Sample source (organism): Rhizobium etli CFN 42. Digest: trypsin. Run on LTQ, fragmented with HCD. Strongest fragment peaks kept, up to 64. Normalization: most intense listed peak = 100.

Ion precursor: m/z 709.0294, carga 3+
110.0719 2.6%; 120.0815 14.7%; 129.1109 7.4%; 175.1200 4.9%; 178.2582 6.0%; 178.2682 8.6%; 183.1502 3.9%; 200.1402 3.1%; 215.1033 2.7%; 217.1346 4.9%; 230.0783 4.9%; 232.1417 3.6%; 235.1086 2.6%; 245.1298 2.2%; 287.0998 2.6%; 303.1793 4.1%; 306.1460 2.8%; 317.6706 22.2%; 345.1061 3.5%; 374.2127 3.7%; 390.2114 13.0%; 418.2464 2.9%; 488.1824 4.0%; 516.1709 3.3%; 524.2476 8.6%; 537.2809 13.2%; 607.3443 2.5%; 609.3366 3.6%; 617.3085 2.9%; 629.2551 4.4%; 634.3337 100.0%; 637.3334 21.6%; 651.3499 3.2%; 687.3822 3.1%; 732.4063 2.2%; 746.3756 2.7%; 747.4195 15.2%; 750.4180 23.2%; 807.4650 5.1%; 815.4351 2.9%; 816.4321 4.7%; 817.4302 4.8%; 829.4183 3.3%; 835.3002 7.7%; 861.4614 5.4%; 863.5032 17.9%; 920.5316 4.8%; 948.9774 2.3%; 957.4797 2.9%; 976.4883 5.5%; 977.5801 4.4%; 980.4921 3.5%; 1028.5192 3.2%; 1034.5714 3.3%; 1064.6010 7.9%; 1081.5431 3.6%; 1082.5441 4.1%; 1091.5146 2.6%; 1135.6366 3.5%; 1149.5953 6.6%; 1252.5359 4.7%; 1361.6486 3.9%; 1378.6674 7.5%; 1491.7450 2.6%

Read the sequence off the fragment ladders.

At charge 3+, a precursor m/z of 709.0294 gives a neutral mass of 2124.066 Da.

y series, C-terminal residue first, counted from water plus a proton (19.018):
y1 175.1200: +156.1022 = R
y2 232.1417: +57.0217 = G
y3 303.1793: +71.0376 = A
y4 390.2114: +87.0321 = S
y5 537.2809: +147.0695 = F
y6 634.3337: +97.0528 = P
y7 747.4195: +113.0858 = L/I
y8 861.4614: +114.0419 = N
y9 976.4883: +115.0269 = perhaps D
y10 1091.5146: +115.0263 = D
From the last y ion to the whole peptide (MH+): 1033.56 = a gap of unknown composition

Stepping through the b ions from the N-terminus, beginning from a proton (1.007):
b2 215.1033: +214.0960 = possibly D + V
b(n) 524.2476: +309.1443 = a gap of unknown composition
b(n) 637.3334: +113.0858 = L/I
b(n) 750.4180: +113.0846 = L/I
b(n) 863.5032: +113.0852 = L/I
b(n) 920.5316: +57.0284 = G
b(n) 1034.5714: +114.0398 = N
b(n) 1149.5953: +115.0239 = D
b(n) 1378.6674: +229.0721 = possibly D + N
b(n) 1491.7450: +113.0776 = L/I

Together the steps give (214.0960 Da)(309.1443 Da)LLLGND(115.0269 Da)NLPFSAGR, with each open stretch written as its mass. L stands for leucine or isoleucine, which have the same mass.

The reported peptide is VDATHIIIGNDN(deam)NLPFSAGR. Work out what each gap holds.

214.0960 = VD (calculated 214.095)
309.1443 = ATH (calculated 309.144)
115.0269 = N(deam) (calculated 115.027)
The peptide's calculated mass is 2124.060 Da.

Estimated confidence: 0.90
Runners-up: VDATHIIIGNDNN(deam)LPFSAGR (0.10)
Marked peaks, taking the likeliest candidate: y1 at 175.1200; y2 at 232.1417; y3 at 303.1793; y4 at 390.2114; y5 at 537.2809; y6 at 634.3337; y6(2+) at 317.6706; y7 at 747.4195; y7(2+) at 374.2127; y8 at 861.4614; y9 at 976.4883; y10 at 1091.5146; b2 at 215.1033; b5 at 524.2476; b6 at 637.3334; b7 at 750.4180; b8 at 863.5032; b9 at 920.5316; b10 at 1034.5714; b11 at 1149.5953; b13 at 1378.6674; b14 at 1491.7450; b14(2+) at 746.3756; y6-NH3 at 617.3085; b7-H2O at 732.4063; b13-NH3 at 1361.6486; a6 at 609.3366; PF-CO internal at 217.1346; ND internal at 230.0783; FS internal at 235.1086; PF internal at 245.1298; GND internal at 287.0998; FSA internal at 306.1460; NDN(deam) internal at 345.1061; immonium H at 110.0719; immonium F at 120.0815